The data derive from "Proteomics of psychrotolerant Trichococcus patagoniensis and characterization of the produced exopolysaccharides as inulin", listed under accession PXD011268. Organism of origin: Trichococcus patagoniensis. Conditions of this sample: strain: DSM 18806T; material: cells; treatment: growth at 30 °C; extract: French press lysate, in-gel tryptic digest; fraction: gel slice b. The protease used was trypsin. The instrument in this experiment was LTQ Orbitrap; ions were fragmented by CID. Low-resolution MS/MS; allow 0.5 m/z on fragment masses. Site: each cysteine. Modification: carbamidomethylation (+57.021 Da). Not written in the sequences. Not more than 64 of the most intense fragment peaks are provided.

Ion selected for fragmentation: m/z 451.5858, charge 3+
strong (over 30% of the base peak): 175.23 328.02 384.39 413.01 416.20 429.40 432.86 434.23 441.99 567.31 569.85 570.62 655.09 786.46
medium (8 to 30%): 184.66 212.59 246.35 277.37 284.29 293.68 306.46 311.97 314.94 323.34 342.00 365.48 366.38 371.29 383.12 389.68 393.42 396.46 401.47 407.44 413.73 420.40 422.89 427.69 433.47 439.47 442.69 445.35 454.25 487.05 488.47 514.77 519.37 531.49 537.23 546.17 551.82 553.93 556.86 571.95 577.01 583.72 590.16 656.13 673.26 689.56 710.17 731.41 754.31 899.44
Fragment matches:
* 175.23 = y_1+
* 311.97 = y_2+
* 383.12 = y_3+
* 454.25 = y_4+
* 567.31 = y_5+
* 284.29 = y_5++
* 441.99 = y_8++
* 673.26 = b_6+
* 786.46 = b_7+
* 899.44 = b_8+
Best candidate: RADQTTIIAAHR
Probability correct: 0.99
Molecular formula: C56H97N21O18
Calculated monoisotopic mass: 1351.7320 Da
Precursor error: +2.6 ppm
Backbone bonds with an ion: 7 of 11
From protein: ATP-binding cassette subfamily B protein (C8U37_10919, A0A2T5IKA6)
Residues: 520-531